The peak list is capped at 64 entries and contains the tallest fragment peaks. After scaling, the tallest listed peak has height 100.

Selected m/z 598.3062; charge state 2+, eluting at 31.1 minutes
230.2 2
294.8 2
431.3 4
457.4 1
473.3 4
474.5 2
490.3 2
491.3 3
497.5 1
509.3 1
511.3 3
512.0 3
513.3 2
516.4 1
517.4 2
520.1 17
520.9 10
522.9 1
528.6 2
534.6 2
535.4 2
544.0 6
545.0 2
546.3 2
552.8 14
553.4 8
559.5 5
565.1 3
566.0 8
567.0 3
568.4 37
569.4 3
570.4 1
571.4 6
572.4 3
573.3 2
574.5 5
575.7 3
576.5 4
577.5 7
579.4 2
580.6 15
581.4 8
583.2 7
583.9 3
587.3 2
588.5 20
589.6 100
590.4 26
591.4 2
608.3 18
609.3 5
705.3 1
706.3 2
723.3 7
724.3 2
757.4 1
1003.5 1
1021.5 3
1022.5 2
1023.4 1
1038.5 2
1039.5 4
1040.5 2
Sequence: [TMT6plex]-SRDVSC[Carbamidomethyl]SR
Chance of being right: 0.95
PTMs: a TMT 6/10/11-plex tag on the N-terminus and carbamidomethylation on C6
Molecular formula: C43[13C]4H83N16[15N]O17S
Monoisotopic mass: 1194.5978 Da
Precursor error: +0.0 ppm
Explained intensity: 40%
Protein match: Myeloid-associated differentiation marker (MYADM, Q96S97)
Protein positions: 274-281
Species: Homo sapiens
Neutral mass: 1194.598 Da
Assignments:
- b2, 473.3
- y4-H2O, 491.3
- b3-NH3, 571.4
- b3, 588.5
- precursor-H2O^2, 589.6
- y5, 608.3
- y5 isotope, 609.3
- y6, 723.3
- y6 isotope, 724.3
- b7, 1021.5
- b7 isotope, 1022.5

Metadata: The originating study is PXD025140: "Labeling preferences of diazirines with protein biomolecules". In terms of species, the sample is from Homo sapiens. Sample details: strain: SK-N-SH; material: cells; extract: streptavidin enrichment of probe-labelled proteins, tryptic peptides; fraction: fraction 1. Digestion of the proteins employed trypsin. How were the spectra acquired? On Orbitrap Fusion, using CID. Fragment m/z values are accurate only to about 0.5.